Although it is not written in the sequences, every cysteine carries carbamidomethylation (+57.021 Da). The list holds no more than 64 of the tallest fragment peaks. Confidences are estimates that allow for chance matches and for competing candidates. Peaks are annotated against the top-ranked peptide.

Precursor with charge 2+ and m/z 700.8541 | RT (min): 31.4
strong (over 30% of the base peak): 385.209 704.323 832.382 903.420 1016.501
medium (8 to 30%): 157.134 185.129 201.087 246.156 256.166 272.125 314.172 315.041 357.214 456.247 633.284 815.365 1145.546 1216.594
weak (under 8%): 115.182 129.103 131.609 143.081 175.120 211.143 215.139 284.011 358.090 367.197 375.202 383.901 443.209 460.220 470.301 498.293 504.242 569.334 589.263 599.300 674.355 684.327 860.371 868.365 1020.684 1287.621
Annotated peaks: 143.08: int AA, 157.13: a2, 175.12: y1, 185.13: b2, 201.09: int AE, 246.16: y2, 256.17: b3, 272.13: int AAE, 314.17: int AEI, 357.21: a4, 367.20: b4-H2O, 375.20: y3, 385.21: b4, 443.21: y8-H2O++, 470.30: a5, 498.29: b5, 504.24: y4, 569.33: b6, 633.28: y5, 704.32: y6, 832.38: y7, 903.42: y8, 1016.50: y9, 1145.55: y10, 1216.59: y11, 1287.62: y12
Rank 1: IAAEIAQAEEQ(+0.98)AR
Confidence: near certain
Modified residues: deamidation on Q11 | Molecular formula: C58H97N17O23 | Calculated monoisotopic mass: 1399.6943 Da | Matched intensity: 86% | Bonds covered: 12 of 12 | Protein match: SWI/SNF-related matrix-associated actin-dependent regulator of chromatin subfamily E member 1 (SMARCE1, Q969G3) | Organism: Homo sapiens | Measured neutral mass: 1399.694 Da | Order taken from the database: none

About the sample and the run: The sample was prepared from Homo sapiens. Proteins were cut into peptides with trypsin. The fragments were produced by HCD.